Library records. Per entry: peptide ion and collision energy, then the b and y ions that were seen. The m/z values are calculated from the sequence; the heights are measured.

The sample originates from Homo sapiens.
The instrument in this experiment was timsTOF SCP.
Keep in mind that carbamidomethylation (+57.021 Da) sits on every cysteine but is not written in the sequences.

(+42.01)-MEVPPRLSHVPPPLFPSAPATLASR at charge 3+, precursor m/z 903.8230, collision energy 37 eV
* 303.101: 32% [b2]
* 358.208: 40% [y7^2]
* 402.169: 31% [b3]
* 485.769: 39% [y10^2]
* 545.279: 35% [b9^2]
* 547.320: 25% [y5]
* 559.304: 60% [y11^2]
* 594.813: 92% [b10^2]
* 643.340: 37% [b11^2]
* 664.372: 51% [y13^2]
* 691.866: 34% [b12^2]
* 712.898: 21% [y14^2]
* 715.410: 23% [y7]
* 761.425: 100% [y15^2]
* 796.935: 10% [b14^2]
* 810.959: 37% [y16^2]
* 870.469: 30% [b15^2]
* 952.492: 21% [b8]
* 970.532: 7% [y10]
* 1089.551: 25% [b9]
* 1117.600: 16% [y11]
* 1188.619: 22% [b10]

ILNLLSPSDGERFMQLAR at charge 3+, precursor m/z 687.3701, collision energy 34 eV
* 341.218: 79% [b3]
* 454.302: 42% [b4]
* 554.290: 32% [y9^2]
* 567.386: 29% [b5]
* 703.846: 58% [y12^2]
* 747.362: 51% [y13^2]
* 765.408: 42% [y6]
* 803.904: 80% [y14^2]
* 851.435: 76% [b15^2]
* 860.446: 57% [y15^2]
* 917.467: 40% [y16^2]
* 974.009: 100% [y17^2]

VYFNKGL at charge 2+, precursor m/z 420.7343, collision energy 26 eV
* 263.139: 36% [b2]
* 317.218: 57% [y3]
* 431.261: 100% [y4]
* 578.330: 84% [y5]
* 741.393: 7% [y6]

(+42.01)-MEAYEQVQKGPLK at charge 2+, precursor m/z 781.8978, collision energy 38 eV
* 303.101: 97% [b2]
* 374.138: 100% [b3]
* 414.271: 23% [y4]
* 537.201: 19% [b4]
* 542.366: 63% [y5]
* 670.425: 31% [y6]
* 769.493: 31% [y7]
* 1026.594: 8% [y9]

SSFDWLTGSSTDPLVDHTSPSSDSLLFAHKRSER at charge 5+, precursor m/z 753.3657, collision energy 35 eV
* 304.162: 33% [y2]
* 322.140: 72% [b3]
* 338.198: 78% [y5^2]
* 391.194: 48% [y3]
* 437.167: 100% [b4]
* 442.246: 39% [y7^2]
* 515.781: 14% [y8^2]
* 572.323: 55% [y9^2]
* 623.246: 81% [b5]
* 628.865: 53% [y10^2]
* 672.381: 60% [y11^2]
* 675.390: 19% [y5]
* 729.894: 71% [y12^2]
* 736.330: 29% [b6]
* 773.410: 54% [y13^2]
* 837.378: 37% [b7]
* 865.453: 81% [y15^2]
* 883.486: 77% [y7]
* 908.969: 86% [y16^2]
* 959.492: 33% [y17^2]
* 1028.022: 16% [y18^2]
* 1085.535: 26% [y19^2]
* 1254.046: 15% [b24^2]

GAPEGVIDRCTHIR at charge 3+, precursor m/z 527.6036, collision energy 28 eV
* 412.183: 54% [b5]
* 421.724: 71% [y6^2]
* 425.262: 49% [y3]
* 479.238: 57% [y7^2]
* 526.310: 15% [y4]
* 535.780: 78% [y8^2]
* 585.314: 46% [y9^2]
* 613.825: 69% [y10^2]
* 678.346: 100% [y11^2]
* 686.340: 18% [y5]
* 726.872: 64% [y12^2]
* 739.362: 29% [b8]

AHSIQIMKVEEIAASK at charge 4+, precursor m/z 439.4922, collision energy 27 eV
* 209.103: 54% [b2]
* 234.145: 46% [y2]
* 296.135: 71% [b3]
* 305.182: 47% [y3]
* 325.685: 77% [b6^2]
* 376.219: 58% [y4]
* 391.205: 49% [b7^2]
* 409.219: 100% [b4]
* 487.779: 39% [y9^2]
* 537.278: 39% [b5]
* 553.300: 93% [y10^2]
* 569.308: 42% [b10^2]
* 618.346: 54% [y6]
* 650.362: 40% [b6]
* 730.413: 47% [y13^2]
* 747.388: 35% [y7]
* 781.403: 52% [b7]

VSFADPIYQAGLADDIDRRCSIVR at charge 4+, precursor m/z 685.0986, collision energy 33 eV
* 387.271: 48% [y3]
* 405.213: 56% [b4]
* 473.772: 90% [y7^2]
* 474.303: 69% [y4]
* 520.240: 66% [b5]
* 587.827: 62% [y9^2]
* 617.293: 58% [b6]
* 634.334: 55% [y5]
* 645.341: 96% [y10^2]
* 730.377: 58% [b7]
* 738.373: 65% [y12^2]
* 790.435: 24% [y6]
* 823.426: 69% [y14^2]
* 858.944: 100% [y15^2]
* 893.440: 48% [b8]
* 922.973: 60% [y16^2]
* 974.476: 41% [b18^2]
* 1004.505: 62% [y17^2]